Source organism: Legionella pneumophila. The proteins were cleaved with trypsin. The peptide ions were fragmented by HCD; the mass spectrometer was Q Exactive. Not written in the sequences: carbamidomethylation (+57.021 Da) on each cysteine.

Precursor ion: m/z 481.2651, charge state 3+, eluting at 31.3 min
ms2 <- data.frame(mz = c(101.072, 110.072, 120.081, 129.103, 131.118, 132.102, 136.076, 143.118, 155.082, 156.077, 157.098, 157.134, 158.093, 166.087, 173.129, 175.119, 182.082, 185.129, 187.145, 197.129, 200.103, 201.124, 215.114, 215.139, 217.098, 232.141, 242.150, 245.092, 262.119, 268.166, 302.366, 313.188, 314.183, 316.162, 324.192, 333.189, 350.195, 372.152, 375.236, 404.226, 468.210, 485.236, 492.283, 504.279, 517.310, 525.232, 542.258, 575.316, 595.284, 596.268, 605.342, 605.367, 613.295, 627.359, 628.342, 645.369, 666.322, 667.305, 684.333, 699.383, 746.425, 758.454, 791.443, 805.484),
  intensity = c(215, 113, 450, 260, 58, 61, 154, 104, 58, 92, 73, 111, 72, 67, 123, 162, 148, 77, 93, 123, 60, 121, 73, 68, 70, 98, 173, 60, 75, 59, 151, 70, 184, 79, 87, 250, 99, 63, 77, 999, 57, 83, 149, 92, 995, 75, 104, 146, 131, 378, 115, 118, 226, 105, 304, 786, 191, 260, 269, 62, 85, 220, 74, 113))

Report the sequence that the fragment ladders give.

The 3+ precursor at m/z 481.2651 corresponds to a neutral mass of 1440.773 Da.

y ladder as read from the C-terminus, with water plus a proton (19.018) as the base:
y1 175.119: +156.101 = R
y2 232.141: +57.022 = G
y3 333.189: +101.048 = T
y4 404.226: +71.037 = A
y5 517.310: +113.084 = L/I
y6 645.369: +128.059 = Q
y7 758.454: +113.085 = L/I
From: last y ion; to: whole peptide (MH+); difference: 683.33 = a stretch that the mass alone does not identify

b-ion ladder, read starting at the N-terminus, from a single proton (1.007):
b2 200.103: +199.096 = maybe A + Q; order not shown
b3 313.188: +113.085 = L/I
b5 542.258: +229.070 = maybe D + N; order not shown
b6 613.295: +71.037 = A
b7 684.333: +71.038 = A

Sequence with mass gaps: [199.096 Da]L[229.070 Da]AALQLATGR. Mass does not tell L from I, so L stands for either.

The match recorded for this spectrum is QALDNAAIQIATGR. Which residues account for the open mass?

199.096 Da is QA, whose residues add up to 199.096.
229.070 Da is DN, whose residues add up to 229.070.
Peptide mass: 1440.768 Da (calculated).

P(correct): 99%
Fragment assignments:
175.119  y1
232.141  y2
333.189  y3
404.226  y4
517.310  y5
645.369  y6
758.454  y7
200.103  b2
313.188  b3
542.258  b5
613.295  b6
684.333  b7
158.093  y1-NH3
215.114  y2-NH3
316.162  y3-NH3
627.359  y6-H2O
628.342  y6-NH3
314.183  y6-H2O^2
525.232  b5-NH3
595.284  b6-H2O
596.268  b6-NH3
666.322  b7-H2O
667.305  b7-NH3
101.072  a1
157.134  int(AL-CO)
185.129  int(AL)
242.150  int(IQ)
372.152  int(DNAA)